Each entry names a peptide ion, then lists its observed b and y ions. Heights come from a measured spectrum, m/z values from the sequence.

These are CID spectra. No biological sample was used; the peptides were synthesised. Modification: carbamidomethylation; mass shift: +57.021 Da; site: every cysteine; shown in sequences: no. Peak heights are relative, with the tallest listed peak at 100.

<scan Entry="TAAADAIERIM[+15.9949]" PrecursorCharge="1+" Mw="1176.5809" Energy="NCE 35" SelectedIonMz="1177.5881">
<m_z>430.193 435.238 501.230 564.281 614.314 677.365 743.357 748.402 863.429 899.458 934.466 1005.503 1012.542 1076.541</m_z>
<height>1 11 1 1 4 1 2 100 3 52 2 4 73 1</height>
<label>"b5" "y3" "b6" "y4" "b7" "y5" "b8" "y6" "y7" "b9" "y8" "y9" "b10" "y10"</label>
</scan>

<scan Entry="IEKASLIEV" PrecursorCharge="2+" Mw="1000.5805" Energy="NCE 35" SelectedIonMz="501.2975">
<m_z>243.134 247.129 265.153 321.695 360.213 371.229 378.237 380.234 442.758 473.297 529.298 560.329 631.366 642.382 755.466 759.461 884.509 888.504</m_z>
<height>23 15 1 1 7 5 5 1 100 4 6 2 5 19 73 37 27 5</height>
<label>"b2" "y2" "b5(2+)" "b6(2+)" "y3" "b3" "b7(2+)" "y7(2+)" "b8(2+)" "y4" "b5" "y5" "y6" "b6" "b7" "y7" "b8" "y8"</label>
</scan>

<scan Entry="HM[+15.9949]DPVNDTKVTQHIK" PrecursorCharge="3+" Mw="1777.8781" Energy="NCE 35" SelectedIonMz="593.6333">
<m_z>199.132 249.094 260.197 263.161 285.102 355.650 363.219 397.256 400.129 427.266 463.687 477.790 497.181 525.314 527.735 535.304 577.269 596.250 626.362 641.859 690.386 691.822 710.293 725.430 747.899 760.352 816.894 821.417 825.320 853.525 926.367 954.573 1054.462 1069.600 1153.531 1183.643 1282.711 1379.764 1382.637</m_z>
<height>2 1 4 1 10 3 4 6 25 14 4 100 9 7 8 16 21 2 27 5 95 19 7 46 49 43 50 53 54 10 15 3 3 1 1 1 1 1 1</height>
<label>"y3(2+)" "b4(2+)" "y2" "y4(2+)" "b2" "b6(2+)" "y6(2+)" "y3" "b3" "y7(2+)" "b8(2+)" "y8(2+)" "b4" "y4" "b9(2+)" "y9(2+)" "b10(2+)" "b5" "y5" "y11(2+)" "y12(2+)" "b12(2+)" "b6" "y6" "y13(2+)" "b13(2+)" "b14(2+)" "y14(2+)" "b7" "y7" "b8" "y8" "b9" "y9" "b10" "y10" "y11" "y12" "b12"</label>
</scan>

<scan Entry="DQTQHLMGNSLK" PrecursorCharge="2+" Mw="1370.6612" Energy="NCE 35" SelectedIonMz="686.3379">
<m_z>244.093 260.197 325.171 345.140 347.229 362.175 450.242 456.206 461.272 473.199 513.227 514.271 518.293 556.743 564.795 610.258 613.285 628.824 649.334 723.342 762.418 854.383 899.477 911.404 1025.447 1027.535 1112.479 1128.583 1225.563</m_z>
<height>25 33 6 2 2 1 22 8 2 4 2 14 1 10 38 13 21 18 7 2 1 4 3 3 1 11 100 9 53</height>
<label>"b2" "y2" "y6(2+)" "b3" "y3" "b6(2+)" "y8(2+)" "b8(2+)" "y4" "b4" "b9(2+)" "y9(2+)" "y5" "b10(2+)" "y10(2+)" "b5" "b11(2+)" "y11(2+)" "y6" "b6" "y7" "b7" "y8" "b8" "b9" "y9" "b10" "y10" "b11"</label>
</scan>

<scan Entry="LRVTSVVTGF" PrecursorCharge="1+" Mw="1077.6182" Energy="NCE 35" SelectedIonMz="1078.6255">
<m_z>324.155 369.261 423.224 470.309 522.292 557.341 609.324 656.409 710.372 755.477 809.440 856.525 913.547 965.541</m_z>
<height>4 26 9 19 26 22 5 34 19 41 5 29 100 16</height>
<label>"y3" "b3" "y4" "b4" "y5" "b5" "y6" "b6" "y7" "b7" "y8" "b8" "b9" "y9"</label>
</scan>

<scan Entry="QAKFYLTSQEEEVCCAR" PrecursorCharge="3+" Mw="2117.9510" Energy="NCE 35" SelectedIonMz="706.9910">
<m_z>200.103 238.137 246.156 283.612 328.198 333.147 376.211 406.187 426.734 462.189 470.250 475.266 534.280 566.217 590.740 598.801 634.256 638.330 663.322 665.286 727.844 741.322 751.414 777.378 794.328 822.853 852.461 857.393 923.371 937.408 939.493 960.435 972.927 995.953 1052.414 1067.552 1180.472 1196.595 1325.637</m_z>
<height>1 3 5 1 2 8 3 24 4 1 8 5 38 100 38 25 22 15 84 64 19 8 15 58 37 6 25 31 37 29 12 10 26 10 22 11 5 6 2</height>
<label>"b2" "b4(2+)" "y2" "y4(2+)" "b3" "y5(2+)" "b6(2+)" "y3" "b7(2+)" "y7(2+)" "b8(2+)" "b4" "b9(2+)" "y4" "y9(2+)" "b10(2+)" "y10(2+)" "b5" "b11(2+)" "y5" "b12(2+)" "y12(2+)" "b6" "b13(2+)" "y6" "y13(2+)" "b7" "b14(2+)" "y7" "b15(2+)" "b8" "y15(2+)" "b16(2+)" "y16(2+)" "y8" "b9" "y9" "b10" "b11"</label>
</scan>

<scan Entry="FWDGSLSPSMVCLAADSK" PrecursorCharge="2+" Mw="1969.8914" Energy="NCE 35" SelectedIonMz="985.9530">
<m_z>334.155 349.172 420.209 449.182 491.246 506.203 541.254 589.781 593.235 604.330 633.297 689.839 706.320 761.866 764.361 793.352 819.379 863.429 890.404 912.419 977.436 1081.502 1108.477 1178.554 1207.545 1265.586 1367.576 1378.671 1480.660 1522.724 1551.697 1622.734 1637.751 1737.761 1823.830 1824.793</m_z>
<height>28 16 32 1 32 7 6 4 11 21 6 25 23 3 17 26 83 9 3 11 100 3 8 11 23 8 12 4 24 1 22 21 57 35 1 4</height>
<label>"b2" "y3" "y4" "b3" "y5" "b4" "y10(2+)" "y11(2+)" "b5" "y6" "y12(2+)" "y13(2+)" "b6" "y15(2+)" "y7" "b7" "y16(2+)" "y8" "b8" "y17(2+)" "b9" "y10" "b10" "y11" "b11" "y12" "b12" "y13" "b13" "y15" "b14" "b15" "y16" "b16" "y17" "b17"</label>
</scan>

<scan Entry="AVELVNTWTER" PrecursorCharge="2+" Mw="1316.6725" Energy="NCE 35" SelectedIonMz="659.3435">
<m_z>300.155 304.162 403.693 405.209 413.239 453.227 509.769 512.308 574.291 591.289 623.825 626.351 692.336 727.398 806.379 905.448 913.478 1014.525 1018.532 1143.568 1147.574</m_z>
<height>13 6 1 28 34 1 3 46 36 26 4 12 24 13 100 45 15 5 22 4 13</height>
<label>"b3" "y2" "y6(2+)" "y3" "b4" "y7(2+)" "y8(2+)" "b5" "y9(2+)" "y4" "y10(2+)" "b6" "y5" "b7" "y6" "y7" "b8" "b9" "y8" "b10" "y9"</label>
</scan>

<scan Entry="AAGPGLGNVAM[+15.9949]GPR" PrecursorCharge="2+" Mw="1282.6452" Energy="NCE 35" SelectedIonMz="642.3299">
<m_z>200.103 272.172 297.156 329.193 354.177 409.203 465.745 467.261 476.229 494.256 524.283 542.782 547.266 571.293 606.811 638.326 646.334 737.394 760.377 808.431 817.398 930.483 955.467 987.504 1012.488 1084.557 1109.541 1141.578</m_z>
<height>1 1 1 8 2 1 1 26 6 2 2 59 18 100 8 1 1 6 10 2 63 7 6 2 1 1 1 1</height>
<label>"b3" "y2" "b4" "y3" "b5" "y8(2+)" "y9(2+)" "b6" "y4" "y10(2+)" "b7" "y11(2+)" "y5" "y12(2+)" "y13(2+)" "b8" "y6" "b9" "y7" "b10" "y8" "y9" "b11" "y10" "b12" "y11" "b13" "y12"</label>
</scan>

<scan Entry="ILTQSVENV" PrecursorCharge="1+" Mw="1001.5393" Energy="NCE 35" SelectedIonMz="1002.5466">
<m_z>328.223 361.172 456.282 460.240 543.314 547.272 642.382 675.331 771.425 776.378 885.468 889.463</m_z>
<height>4 3 16 3 17 15 72 26 64 59 100 2</height>
<label>"b3" "y3" "b4" "y4" "b5" "y5" "b6" "y6" "b7" "y7" "b8" "y8"</label>
</scan>